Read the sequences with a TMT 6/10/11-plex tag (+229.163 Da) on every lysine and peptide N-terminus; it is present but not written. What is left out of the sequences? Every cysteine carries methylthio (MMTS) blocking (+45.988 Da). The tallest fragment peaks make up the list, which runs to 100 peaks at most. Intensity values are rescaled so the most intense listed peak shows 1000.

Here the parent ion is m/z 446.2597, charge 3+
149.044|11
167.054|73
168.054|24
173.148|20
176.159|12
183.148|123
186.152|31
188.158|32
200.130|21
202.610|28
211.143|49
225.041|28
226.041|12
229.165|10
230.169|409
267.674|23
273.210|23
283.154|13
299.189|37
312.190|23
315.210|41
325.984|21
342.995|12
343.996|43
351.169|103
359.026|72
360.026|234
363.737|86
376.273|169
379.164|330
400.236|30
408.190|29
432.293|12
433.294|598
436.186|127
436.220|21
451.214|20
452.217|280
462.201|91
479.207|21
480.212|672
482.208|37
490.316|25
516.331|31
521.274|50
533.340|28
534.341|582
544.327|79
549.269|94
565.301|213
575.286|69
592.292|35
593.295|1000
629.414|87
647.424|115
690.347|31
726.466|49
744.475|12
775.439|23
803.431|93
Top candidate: CTLPLTGK
Match confidence: near certain
Calculated monoisotopic mass: 1335.7660 Da
Error: -6.5 ppm
Share of listed intensity explained: 80%
Measured neutral mass: 1335.757 Da
Fragment assignments: int(LP-CO) at 183.148; int(LP) at 211.143; cleaved tag at 230.169; y3++ at 267.674; int(TLP) at 312.190; y4-H2O++ at 315.210; a1 at 351.169; y5-H2O++ at 363.737; y1 at 376.273; b1 at 379.164; y2 at 433.294; a2 at 452.217; b2-H2O at 462.201; b2 at 480.212; y3-H2O at 516.331; y3 at 534.341; a3 at 565.301; b3-H2O at 575.286; b3 at 593.295; y4-H2O at 629.414; y4 at 647.424; b4 at 690.347; y5-H2O at 726.466; y5 at 744.475; a5 at 775.439; b5 at 803.431

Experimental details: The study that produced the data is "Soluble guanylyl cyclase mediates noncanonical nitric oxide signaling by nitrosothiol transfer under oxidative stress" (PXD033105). Species in the dataset: Mus musculus and Rattus norvegicus. Digested with trypsin. Run on Q Exactive HF.